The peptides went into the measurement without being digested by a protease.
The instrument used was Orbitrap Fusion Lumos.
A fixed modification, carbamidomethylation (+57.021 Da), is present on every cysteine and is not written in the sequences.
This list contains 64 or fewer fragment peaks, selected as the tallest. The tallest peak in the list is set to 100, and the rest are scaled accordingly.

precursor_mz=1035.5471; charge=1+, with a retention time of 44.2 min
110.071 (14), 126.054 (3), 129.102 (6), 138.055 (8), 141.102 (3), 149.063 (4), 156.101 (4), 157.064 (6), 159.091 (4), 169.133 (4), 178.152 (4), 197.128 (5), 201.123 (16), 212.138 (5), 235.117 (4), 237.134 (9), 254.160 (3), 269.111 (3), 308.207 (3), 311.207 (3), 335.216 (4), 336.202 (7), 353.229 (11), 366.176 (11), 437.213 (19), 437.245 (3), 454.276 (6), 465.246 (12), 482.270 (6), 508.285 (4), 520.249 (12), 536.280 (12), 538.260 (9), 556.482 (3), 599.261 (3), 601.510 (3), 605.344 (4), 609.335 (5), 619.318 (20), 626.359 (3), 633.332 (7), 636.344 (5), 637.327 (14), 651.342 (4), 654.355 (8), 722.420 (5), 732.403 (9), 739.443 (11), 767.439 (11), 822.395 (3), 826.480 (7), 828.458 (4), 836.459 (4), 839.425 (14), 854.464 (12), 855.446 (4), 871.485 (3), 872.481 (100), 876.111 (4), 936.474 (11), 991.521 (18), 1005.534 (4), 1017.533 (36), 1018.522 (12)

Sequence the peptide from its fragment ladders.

The precursor ion (m/z 1035.5471, charge 1+) has a neutral mass of 1034.540 Da.

y ions in order from the C-terminus, measured from water plus a proton (19.018):
y2 269.111: +250.093 = perhaps S + Y (order unknown)
y 839.425: +570.314 = a stretch of undetermined residues
y 936.474: +97.049 = P
Last y ion to whole peptide (MH+): 99.07 = V

b ladder, starting at 1.007 for a proton, read from the N-terminus:
b2 197.128: +196.121 = perhaps P + V (order unknown)
b3 353.229: +156.101 = R
b4 482.270: +129.041 = E
b6 654.355: +172.085 = perhaps A + T (order unknown)
b7 767.439: +113.084 = L/I
b8 854.464: +87.025 = S
Remainder from the last b ion to MH+ minus water: 163.07 = Y

Sequence with mass gaps: VPRE{172.085}LSY. L = Leu or Ile.

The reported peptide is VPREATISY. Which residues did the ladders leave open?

172.085 Da is AT, whose residues add up to 172.085.
Calculated mass 1034.540 Da; observed 1034.540 Da.

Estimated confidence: confident
Fragment matches: 169.133: a2, 197.128: b2, 269.111: y2, 353.229: b3, 454.276: a4, 465.246: b4-NH3, 482.270: b4, 536.280: b5-NH3, 626.359: a6, 636.344: b6-H2O, 637.327: b6-NH3, 654.355: b6, 739.443: a7, 767.439: b7, 822.395: y7-NH3, 826.480: a8, 836.459: b8-H2O, 839.425: y7, 854.464: b8, 936.474: y8, 1017.533: parent-H2O, 1018.522: parent-NH3